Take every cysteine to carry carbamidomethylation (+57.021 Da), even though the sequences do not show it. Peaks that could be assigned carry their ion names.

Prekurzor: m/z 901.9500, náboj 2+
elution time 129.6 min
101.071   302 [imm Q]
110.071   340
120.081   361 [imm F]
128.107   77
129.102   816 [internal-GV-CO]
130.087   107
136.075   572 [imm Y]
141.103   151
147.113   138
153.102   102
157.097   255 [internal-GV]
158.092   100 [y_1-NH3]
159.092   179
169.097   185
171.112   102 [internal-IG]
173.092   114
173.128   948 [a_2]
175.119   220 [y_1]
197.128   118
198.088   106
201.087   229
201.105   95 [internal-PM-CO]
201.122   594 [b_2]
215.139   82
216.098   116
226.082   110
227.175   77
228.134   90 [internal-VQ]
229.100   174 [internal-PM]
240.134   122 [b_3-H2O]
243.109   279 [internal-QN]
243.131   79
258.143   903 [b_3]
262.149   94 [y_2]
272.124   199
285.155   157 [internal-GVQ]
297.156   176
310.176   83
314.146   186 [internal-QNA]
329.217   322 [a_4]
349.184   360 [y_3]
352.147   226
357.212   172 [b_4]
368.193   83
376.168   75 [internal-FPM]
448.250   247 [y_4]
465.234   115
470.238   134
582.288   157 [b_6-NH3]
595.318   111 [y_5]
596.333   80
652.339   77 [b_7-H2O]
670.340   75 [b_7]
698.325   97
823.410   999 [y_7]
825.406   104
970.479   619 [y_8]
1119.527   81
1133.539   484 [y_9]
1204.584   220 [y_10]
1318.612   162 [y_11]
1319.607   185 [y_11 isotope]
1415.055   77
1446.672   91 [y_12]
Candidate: SIGVQNAYFPMFVSSR 99%
Chemical formula: C82H123N21O23S
Calculated monoisotopic mass: 1801.8821 Da
Precursor error: +1.8 ppm
Share of listed intensity explained: 74%
Backbone bonds with an ion: 13 of 15
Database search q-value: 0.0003
From protein: proline--tRNA ligase (DASC09_036560, A0AAV5QP41)
Residues: 233-248
Observed mass: 1801.885 Da

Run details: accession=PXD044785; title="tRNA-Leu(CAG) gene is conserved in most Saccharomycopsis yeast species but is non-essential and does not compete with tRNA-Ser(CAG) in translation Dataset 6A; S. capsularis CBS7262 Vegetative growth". The sample was prepared from Saccharomycopsis capsularis. The study asks whether the conserved tRNA-Leu(CAG) gene in Saccharomycopsis yeasts causes CUG codons to be translated as leucine, particularly during sporulation. This dataset profiles the proteome of vegetatively grown S. capsularis CBS7262. One sample was analysed as a fractionated digest and as a whole cell lysate, to check CUG codon translation by mass spectrometry. The peptides result from digestion with trypsin. The fragmentation method was HCD, and the measurements were made on Q Exactive.